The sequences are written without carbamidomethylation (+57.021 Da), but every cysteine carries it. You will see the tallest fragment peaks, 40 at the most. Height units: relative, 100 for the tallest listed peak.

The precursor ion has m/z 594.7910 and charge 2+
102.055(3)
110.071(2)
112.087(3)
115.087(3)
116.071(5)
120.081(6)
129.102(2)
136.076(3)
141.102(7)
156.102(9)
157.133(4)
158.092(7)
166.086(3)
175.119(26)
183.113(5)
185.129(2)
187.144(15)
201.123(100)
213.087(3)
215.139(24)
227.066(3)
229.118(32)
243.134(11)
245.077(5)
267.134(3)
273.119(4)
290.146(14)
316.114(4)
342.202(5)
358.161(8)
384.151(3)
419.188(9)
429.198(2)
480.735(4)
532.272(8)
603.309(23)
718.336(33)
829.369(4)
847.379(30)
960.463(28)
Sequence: DILEDAIEDR, probability 99%
Chemical formula: C49H81N13O21
Calculated monoisotopic mass: 1187.5670 Da
Error: +0.4 ppm
Protein match: Acetylcholine regulator unc-18, putative (bma-unc-18.2, A0A0H5S4G9)
Location: 513-522
Explained peaks: [(102.055, "immonium E"), (112.087, "immonium R-NH3"), (157.133, "int(AI-CO)"), (158.092, "y1-NH3"), (175.119, "y1"), (185.129, "int(AI)"), (201.123, "a2"), (215.139, "int(LE-CO)"), (227.066, "int(ED-H2O)"), (229.118, "b2"), (243.134, "int(LE)"), (245.077, "int(ED)"), (273.119, "y2-NH3"), (290.146, "y2"), (316.114, "int(EDA)"), (342.202, "b3"), (358.161, "int(LED)"), (419.188, "y3"), (429.198, "int(LEDA)"), (480.735, "y8(2+)"), (532.272, "y4"), (603.309, "y5"), (718.336, "y6"), (829.369, "y7-H2O"), (847.379, "y7"), (960.463, "y8")]

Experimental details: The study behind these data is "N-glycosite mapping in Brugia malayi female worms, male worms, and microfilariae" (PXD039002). The sample material stems from Brugia malayi. Sample details: material: microfilariae; time: microfilariae; treatment: PNGase F deglycosylation in 18O water; extract: total tryptic peptides (no enrichment). The digest was prepared with trypsin. The instrument in this experiment was Q Exactive; ions were fragmented by HCD.